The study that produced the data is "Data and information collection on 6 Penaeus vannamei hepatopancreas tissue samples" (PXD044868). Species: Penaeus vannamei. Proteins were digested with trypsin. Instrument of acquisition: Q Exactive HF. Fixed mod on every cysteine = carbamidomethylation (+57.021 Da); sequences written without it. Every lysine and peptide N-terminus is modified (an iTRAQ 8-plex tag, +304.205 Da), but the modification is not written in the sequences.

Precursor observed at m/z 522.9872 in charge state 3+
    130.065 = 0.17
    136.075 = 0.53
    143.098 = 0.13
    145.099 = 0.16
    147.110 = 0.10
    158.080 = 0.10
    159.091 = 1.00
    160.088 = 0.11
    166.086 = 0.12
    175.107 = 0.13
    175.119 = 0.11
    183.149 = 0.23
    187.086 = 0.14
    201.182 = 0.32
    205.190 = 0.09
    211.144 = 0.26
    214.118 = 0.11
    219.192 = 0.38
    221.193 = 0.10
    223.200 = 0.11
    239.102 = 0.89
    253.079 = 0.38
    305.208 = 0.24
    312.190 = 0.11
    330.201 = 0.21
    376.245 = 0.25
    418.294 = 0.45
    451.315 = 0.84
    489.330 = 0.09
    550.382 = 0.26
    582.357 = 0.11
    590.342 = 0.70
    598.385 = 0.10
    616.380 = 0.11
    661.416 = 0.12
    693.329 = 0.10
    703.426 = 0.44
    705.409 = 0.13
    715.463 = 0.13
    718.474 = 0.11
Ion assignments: {"y1": 451.315, "y2": 550.382, "b3": 590.342, "b4": 703.426, "y3-NH3": 661.416, "immonium W": 159.091}
Possible sequences: {"GLDLWQVK": 0.95}
Elemental formula: C59[13C]14H119N17[15N]2O18; Calculated monoisotopic mass: 1565.9391 Da; Mass error: +0.4 ppm; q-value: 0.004; Specificity: one end was not made by the enzyme; Order not fixed by the main ion series: G1-D3, W5-Q6